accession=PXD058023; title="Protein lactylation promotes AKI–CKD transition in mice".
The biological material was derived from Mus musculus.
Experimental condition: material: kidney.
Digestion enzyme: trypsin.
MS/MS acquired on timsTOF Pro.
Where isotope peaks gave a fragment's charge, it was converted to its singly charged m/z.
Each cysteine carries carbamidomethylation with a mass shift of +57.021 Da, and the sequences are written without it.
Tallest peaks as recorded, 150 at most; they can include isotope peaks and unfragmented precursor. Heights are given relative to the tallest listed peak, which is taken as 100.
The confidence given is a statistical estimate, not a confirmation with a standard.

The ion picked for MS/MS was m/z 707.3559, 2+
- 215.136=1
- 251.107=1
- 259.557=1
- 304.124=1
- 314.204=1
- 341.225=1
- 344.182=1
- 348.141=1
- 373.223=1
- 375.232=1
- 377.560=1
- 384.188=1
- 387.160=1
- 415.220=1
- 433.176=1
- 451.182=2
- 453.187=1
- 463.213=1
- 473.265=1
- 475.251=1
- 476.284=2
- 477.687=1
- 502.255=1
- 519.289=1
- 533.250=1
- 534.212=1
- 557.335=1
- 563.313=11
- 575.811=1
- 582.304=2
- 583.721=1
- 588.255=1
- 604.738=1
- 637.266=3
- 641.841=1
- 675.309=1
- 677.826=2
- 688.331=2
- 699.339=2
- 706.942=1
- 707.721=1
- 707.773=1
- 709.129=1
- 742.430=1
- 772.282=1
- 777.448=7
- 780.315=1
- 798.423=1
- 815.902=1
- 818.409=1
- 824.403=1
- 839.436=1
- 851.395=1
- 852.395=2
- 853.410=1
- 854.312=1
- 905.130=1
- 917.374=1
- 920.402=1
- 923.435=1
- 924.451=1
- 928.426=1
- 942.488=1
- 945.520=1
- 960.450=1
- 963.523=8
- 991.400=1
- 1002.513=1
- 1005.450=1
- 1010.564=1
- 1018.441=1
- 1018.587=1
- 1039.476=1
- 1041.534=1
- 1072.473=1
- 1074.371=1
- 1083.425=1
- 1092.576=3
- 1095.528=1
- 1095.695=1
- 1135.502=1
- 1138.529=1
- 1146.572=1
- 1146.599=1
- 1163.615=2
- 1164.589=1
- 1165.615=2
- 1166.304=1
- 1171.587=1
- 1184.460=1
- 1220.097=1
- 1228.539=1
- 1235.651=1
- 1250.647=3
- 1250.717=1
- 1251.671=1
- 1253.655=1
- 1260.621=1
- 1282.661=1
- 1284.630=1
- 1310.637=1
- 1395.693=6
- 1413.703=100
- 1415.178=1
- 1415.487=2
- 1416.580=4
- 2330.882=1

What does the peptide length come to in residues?
A total of 11 residues.

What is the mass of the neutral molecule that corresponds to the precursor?
1412.697 Da, where the mass equals 2 times (m/z − 1.00728).

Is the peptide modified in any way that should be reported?
Yes, it bears hydroxyisobutyrylation on K6.

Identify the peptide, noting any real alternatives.
YSAEWK[hydroxyisobutyryl]STVTR, highly likely

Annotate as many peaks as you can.
b2 (251.107), b3-H2O (304.124), y3 (375.232), b4-H2O (433.176), b4 (451.182), y7-H2O 2+ (473.265), y4 (476.284), y5 (563.313), y9 2+ (582.304), b5 (637.266), y6 (777.448), b6 (851.395), b7-H2O (920.402), y7-H2O (945.520), y7 (963.523), b8 (1039.476), y8 (1092.576), b9 (1138.529), y9-NH3 (1146.599), y9 (1163.615), y10 (1250.647), parent (1413.703)

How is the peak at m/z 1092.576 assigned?
The peak at m/z 1092.576 belongs to y8, i.e. the last 8 residues (EWKSTVTR), charge 1+.

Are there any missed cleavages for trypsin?
Zero.

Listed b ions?
b2, b4, b5, b6, b8 and b9.

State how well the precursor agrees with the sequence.
The expected m/z is 707.3541, making the error +2.6 ppm.